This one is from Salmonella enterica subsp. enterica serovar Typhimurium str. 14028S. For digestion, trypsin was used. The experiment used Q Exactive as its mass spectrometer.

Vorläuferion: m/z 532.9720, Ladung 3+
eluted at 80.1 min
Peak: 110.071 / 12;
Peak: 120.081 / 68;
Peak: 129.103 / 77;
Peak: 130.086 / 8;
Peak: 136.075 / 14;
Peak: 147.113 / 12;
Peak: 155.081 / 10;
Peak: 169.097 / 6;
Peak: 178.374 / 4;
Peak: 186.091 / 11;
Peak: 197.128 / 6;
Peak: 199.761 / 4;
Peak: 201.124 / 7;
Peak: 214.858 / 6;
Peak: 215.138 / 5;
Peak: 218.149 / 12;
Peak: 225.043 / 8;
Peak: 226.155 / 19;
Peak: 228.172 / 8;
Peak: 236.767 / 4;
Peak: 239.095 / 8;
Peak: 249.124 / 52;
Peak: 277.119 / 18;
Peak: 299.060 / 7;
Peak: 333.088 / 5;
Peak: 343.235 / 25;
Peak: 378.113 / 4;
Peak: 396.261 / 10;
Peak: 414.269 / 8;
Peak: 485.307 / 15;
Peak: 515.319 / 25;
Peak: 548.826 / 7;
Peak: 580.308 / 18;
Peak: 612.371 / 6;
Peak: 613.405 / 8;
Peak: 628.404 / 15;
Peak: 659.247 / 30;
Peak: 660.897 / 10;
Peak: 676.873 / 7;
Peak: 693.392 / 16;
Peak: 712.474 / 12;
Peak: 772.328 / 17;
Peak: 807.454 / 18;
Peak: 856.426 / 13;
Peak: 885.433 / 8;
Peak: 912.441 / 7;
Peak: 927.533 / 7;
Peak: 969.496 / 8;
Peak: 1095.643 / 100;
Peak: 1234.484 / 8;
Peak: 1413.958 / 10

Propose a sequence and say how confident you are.
FEPKPAGELLTAPVK
How sure: 99%

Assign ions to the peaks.
147.113 [y1 +K], 343.235 [y3 +PV], 414.269 [y4 +A], 515.319 [y5 +T], 628.404 [y6 +L], 1095.643 [y11], 612.371 [y12²⁺ +K], 660.897 [y13²⁺ +P], 277.119 [b2 +FE], 856.426 [b8], 969.496 [b9 +L], 129.103 [y1-H2O], 130.086 [y1-NH3], 228.172 [y2-H2O], 396.261 [y4-H2O], 249.124 [a2], 169.097 [int(PA)], 197.128 [int(PV)], 215.138 [int(LT)], 226.155 [int(PK)], 580.308 [int(PKPAGE)], 120.081 [imm F]

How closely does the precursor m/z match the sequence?
Taking 532.9714 as the calculated m/z, the error equals +1.2 ppm.

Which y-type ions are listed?
y1, y3, y4, y5, y6, y11, y12 and y13.

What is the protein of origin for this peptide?
Mannose-6-phosphate isomerase (manA, P25081, Salmonella typhimurium), residues 293 to 307; it is shared, with other genes numbering 6.